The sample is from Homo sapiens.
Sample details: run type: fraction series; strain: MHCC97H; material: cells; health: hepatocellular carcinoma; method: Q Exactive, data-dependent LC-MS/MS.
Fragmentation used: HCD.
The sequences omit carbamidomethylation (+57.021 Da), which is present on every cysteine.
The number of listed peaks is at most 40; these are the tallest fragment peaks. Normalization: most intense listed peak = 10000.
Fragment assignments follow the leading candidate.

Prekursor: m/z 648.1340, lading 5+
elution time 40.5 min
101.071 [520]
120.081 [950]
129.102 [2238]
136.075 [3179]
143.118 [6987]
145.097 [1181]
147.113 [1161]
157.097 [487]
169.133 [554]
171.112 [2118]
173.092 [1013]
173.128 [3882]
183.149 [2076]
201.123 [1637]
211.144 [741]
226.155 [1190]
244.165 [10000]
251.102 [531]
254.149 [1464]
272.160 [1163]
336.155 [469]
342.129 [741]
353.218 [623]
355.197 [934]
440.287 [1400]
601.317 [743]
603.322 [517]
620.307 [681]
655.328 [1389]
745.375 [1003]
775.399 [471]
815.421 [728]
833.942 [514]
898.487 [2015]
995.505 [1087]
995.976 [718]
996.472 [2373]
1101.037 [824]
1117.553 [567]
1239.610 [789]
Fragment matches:
y2 244.165
a2 143.118
int. TV-CO 173.128
Y immonium 136.075
y1-H2O 129.102
b2 171.112
int. PL-CO 183.149
y8 898.487
int. TV 201.123
b3-H2O 254.149
int. PSLLED 655.328
y2-H2O 226.155
int. TA-CO 145.097
b3 272.160
y1 147.113
y9-H2O 995.505
int. TA 173.092
y20^3+ 745.375
int. KPE 355.197
y11 1239.610
y5 601.317
int. PL 211.144
int. PED 342.129
y22^3+ 815.421
y11^2+ 620.307
b4-H2O 353.218
y20^2+ 1117.553
int. YS 251.102
b8-H2O 775.399
int. TAY 336.155
Best match: GITVTAYSPLGSPDRPWAKPEDPSLLEDPK (prob. 0.90)
Monoisotopic mass: 3235.6401 Da
Precursor error: -2.0 ppm
Explained intensity: 86%
Bond coverage: 9 of 29